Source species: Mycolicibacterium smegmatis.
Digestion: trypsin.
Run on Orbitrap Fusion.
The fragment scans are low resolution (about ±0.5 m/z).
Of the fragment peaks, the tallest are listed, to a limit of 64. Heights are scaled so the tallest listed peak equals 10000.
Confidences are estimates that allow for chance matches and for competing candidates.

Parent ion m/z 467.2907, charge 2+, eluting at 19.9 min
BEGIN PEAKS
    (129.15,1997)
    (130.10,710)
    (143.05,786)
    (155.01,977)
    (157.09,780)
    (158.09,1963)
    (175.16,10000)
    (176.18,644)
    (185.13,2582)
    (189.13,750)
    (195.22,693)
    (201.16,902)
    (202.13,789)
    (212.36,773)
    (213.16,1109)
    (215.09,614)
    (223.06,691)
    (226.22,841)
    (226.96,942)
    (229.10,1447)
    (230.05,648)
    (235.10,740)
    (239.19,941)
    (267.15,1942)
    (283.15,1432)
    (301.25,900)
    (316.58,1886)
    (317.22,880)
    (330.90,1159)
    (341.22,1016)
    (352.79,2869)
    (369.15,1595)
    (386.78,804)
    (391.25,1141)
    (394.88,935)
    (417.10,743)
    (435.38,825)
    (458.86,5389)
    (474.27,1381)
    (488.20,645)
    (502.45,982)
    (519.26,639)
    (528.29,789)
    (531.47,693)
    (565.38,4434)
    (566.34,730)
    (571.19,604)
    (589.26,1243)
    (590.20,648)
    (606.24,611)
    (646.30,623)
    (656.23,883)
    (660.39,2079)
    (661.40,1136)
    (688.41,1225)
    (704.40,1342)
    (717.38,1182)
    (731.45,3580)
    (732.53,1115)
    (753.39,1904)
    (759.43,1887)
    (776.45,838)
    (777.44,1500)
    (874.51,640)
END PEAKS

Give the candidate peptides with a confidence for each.
LVRPGHVR
Conf.: 95%

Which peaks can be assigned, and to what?
- y1-H2O+, 157.09
- y1-NH3+, 158.09
- y1+, 175.16
- a2+, 185.13
- b2-H2O+, 195.22
- b2+, 213.16
- y5++, 283.15
- a3+, 341.22
- b3+, 369.15
- y5+, 565.38
- y5+ 13C, 566.34
- b6+, 660.39
- b6+ 13C, 661.40
- y6-NH3+, 704.40
- a7+, 731.45
- b7+, 759.43

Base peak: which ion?
The ion y1+ accounts for m/z 175.16: the last residue (R), charge 1+.

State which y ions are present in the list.
y1 and y5.

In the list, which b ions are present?
b2, b3, b6 and b7.

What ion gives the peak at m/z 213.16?
m/z 213.16 is b2+: the first 2 residues (LV), charge 1+.